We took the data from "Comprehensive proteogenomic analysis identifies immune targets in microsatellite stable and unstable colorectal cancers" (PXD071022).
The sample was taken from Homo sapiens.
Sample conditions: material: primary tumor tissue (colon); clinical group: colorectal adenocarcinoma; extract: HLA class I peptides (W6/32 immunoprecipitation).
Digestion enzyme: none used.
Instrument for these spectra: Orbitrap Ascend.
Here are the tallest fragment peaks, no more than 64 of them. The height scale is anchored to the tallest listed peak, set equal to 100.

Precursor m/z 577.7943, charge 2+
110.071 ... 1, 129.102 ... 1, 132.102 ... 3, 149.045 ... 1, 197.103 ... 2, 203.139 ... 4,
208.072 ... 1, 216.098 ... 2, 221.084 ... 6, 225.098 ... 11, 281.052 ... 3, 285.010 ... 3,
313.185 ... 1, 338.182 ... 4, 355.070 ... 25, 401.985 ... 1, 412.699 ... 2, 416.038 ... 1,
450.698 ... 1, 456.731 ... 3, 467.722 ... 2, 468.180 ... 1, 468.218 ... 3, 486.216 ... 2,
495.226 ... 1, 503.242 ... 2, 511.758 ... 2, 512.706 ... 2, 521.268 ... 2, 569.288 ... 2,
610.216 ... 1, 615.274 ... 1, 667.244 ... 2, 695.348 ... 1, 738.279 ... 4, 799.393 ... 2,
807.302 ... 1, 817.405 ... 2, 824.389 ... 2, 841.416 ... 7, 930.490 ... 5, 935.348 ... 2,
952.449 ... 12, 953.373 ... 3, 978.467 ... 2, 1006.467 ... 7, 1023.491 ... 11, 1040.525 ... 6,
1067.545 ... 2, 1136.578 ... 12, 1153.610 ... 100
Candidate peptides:
#1 SHIKDNEQAL [0.99]
Mods: none; Elemental formula: C48H79N15O18; Calculated mass: 1153.5728 Da; Error: +1.1 ppm; Share of listed intensity explained: 28%; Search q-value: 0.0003; Residues whose order the peaks leave open: K4-N6
Peaks accounted for: b8 = 952.45; b9 = 1023.49; b2 = 225.10; b9-17 = 1006.47; y8 = 930.49; y2 = 203.14; b3 = 338.18; b8-17^2 = 468.22; y1 = 132.10; b7 = 824.39; y9 = 1067.55; b7^2 = 412.70; b9-18^2 = 503.24; b8-18^2 = 467.72; y7 = 817.41; y7-18 = 799.39; a2 = 197.10; immonium H = 110.07; b6 = 695.35; y3-18 = 313.19